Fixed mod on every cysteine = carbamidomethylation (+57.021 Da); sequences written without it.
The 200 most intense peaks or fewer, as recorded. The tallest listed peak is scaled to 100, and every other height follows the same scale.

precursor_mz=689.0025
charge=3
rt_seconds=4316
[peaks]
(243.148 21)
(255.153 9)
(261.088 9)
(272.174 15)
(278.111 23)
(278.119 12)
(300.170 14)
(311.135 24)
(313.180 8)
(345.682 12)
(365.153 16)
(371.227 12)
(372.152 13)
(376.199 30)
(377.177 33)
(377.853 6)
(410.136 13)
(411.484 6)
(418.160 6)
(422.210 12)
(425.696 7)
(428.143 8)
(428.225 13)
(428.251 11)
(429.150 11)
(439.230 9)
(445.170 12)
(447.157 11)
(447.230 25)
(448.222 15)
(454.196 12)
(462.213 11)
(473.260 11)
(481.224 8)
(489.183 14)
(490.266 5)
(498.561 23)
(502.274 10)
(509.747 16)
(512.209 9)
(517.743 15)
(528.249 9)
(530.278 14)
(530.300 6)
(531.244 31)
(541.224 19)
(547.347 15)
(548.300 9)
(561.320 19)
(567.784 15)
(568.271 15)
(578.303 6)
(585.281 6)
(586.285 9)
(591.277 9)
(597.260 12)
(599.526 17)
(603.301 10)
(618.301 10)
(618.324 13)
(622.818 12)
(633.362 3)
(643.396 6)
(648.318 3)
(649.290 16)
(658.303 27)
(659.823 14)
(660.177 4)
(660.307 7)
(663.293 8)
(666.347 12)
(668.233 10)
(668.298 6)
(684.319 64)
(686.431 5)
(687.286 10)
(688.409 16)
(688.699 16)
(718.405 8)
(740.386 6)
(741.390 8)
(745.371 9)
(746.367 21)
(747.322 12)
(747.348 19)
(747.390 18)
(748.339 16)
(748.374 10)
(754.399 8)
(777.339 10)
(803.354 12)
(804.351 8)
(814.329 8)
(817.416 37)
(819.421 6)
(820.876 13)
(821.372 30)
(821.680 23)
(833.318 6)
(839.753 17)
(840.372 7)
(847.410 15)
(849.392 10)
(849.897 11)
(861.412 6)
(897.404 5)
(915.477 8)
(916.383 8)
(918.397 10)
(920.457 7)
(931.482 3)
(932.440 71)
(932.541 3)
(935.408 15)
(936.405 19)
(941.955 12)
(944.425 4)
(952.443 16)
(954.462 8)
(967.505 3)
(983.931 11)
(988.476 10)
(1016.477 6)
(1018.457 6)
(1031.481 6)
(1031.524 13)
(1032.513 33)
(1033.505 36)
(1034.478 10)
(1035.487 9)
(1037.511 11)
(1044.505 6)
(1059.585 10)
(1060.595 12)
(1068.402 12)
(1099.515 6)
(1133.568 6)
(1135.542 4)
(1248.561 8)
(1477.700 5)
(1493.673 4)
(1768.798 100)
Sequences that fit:
#1 DGN[Deamidated]GTIVYNVVDAGEIASNR - 80%
Measured neutral mass: 2063.986 Da
Fragment ions: 371.23 int. GTIV, 376.20 y3, 428.14 b5-H2O, 447.23 y4, 490.27 int. IVYN, 541.22 b6-H2O, 622.82 y12^2, 658.30 b7, 745.37 y14-NH3^2, 746.37 y7, 803.35 b8-H2O, 804.35 b8-H2O M+1, 817.42 y8, 821.37 b8, 932.44 y9, 935.41 b9, 1016.48 b10-H2O, 1031.52 y10, 1034.48 b10, 1035.49 b10 M+1, 1248.56 b12

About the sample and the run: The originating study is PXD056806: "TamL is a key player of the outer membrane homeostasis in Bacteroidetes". This sample is of Flavobacterium johnsoniae origin. The sample: medium: CYE medium. enzyme=trypsin. The instrument used was timsTOF Pro.